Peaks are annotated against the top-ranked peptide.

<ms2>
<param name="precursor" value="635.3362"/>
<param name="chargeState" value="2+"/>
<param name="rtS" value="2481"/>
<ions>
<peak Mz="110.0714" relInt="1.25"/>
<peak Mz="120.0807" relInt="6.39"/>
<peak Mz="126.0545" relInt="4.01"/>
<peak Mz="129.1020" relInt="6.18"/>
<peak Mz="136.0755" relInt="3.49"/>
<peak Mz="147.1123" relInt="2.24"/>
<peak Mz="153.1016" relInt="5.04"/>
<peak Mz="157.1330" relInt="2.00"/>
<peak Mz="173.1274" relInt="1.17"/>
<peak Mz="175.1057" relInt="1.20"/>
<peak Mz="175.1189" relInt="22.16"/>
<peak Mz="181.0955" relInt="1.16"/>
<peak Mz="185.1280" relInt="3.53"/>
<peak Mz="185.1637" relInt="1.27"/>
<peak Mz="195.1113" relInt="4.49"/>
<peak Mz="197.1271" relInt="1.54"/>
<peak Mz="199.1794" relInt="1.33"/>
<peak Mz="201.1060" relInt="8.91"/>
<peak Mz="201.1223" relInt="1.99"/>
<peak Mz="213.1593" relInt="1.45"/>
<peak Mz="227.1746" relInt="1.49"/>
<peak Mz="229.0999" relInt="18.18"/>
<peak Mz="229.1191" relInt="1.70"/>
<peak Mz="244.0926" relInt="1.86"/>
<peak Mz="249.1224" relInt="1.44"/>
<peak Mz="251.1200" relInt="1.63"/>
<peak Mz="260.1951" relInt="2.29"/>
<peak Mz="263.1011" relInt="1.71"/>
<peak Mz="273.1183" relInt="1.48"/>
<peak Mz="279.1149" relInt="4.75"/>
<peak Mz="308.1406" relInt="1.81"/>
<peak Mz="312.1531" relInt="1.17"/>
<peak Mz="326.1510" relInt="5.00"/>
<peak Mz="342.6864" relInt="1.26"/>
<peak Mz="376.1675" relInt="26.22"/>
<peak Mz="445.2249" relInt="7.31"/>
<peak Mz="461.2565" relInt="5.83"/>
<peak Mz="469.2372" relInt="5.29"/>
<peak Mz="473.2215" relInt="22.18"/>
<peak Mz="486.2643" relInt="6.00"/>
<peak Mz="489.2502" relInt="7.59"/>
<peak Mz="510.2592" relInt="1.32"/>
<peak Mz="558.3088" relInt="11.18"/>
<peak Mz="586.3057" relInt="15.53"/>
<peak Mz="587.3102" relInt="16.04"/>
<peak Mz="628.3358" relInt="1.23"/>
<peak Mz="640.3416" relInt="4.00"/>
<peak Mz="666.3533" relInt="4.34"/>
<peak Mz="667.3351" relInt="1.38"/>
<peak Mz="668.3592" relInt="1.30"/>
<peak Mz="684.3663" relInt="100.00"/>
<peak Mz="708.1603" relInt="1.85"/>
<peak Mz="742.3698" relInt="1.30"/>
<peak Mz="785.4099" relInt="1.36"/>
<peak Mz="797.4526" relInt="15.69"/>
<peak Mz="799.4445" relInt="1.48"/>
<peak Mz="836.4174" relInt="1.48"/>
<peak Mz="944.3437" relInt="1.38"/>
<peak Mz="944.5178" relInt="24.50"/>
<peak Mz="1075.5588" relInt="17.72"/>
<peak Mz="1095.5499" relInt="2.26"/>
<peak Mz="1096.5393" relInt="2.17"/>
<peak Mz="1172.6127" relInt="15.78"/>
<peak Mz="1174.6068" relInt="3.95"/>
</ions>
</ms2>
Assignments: 175.1189 -> y1, 486.2643 -> y4, 587.3102 -> y5, 684.3663 -> y6, 342.6864 -> y6^2, 797.4526 -> y7, 944.5178 -> y8, 1075.5588 -> y9, 1172.6127 -> y10, 195.1113 -> b2, 326.1510 -> b3, 473.2215 -> b4, 586.3057 -> b5, 1095.5499 -> b10, 273.1183 -> y2-NH3, 469.2372 -> y4-NH3, 666.3533 -> y6-H2O, 667.3351 -> y6-NH3, 308.1406 -> b3-H2O, 445.2249 -> a4, 558.3088 -> a5, 197.1271 -> internal-PV, 201.1060 -> internal-PM-CO, 229.0999 -> internal-PM, 251.1200 -> internal-MF-CO, 279.1149 -> internal-MF, 312.1531 -> internal-PVD, 376.1675 -> internal-PMF, 489.2502 -> internal-PMFI, 120.0807 -> imm F
Hits:
1. PPMFIPTPVDR 0.99
Elemental formula: C59H92N14O15S | Precursor mass error: -0.7 ppm | Cleavages seen: 8 of 10 | Species: Homo sapiens | Order not fixed by the main ion series: P8-D10

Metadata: Source organism: Homo sapiens. Fragment ions were generated by HCD.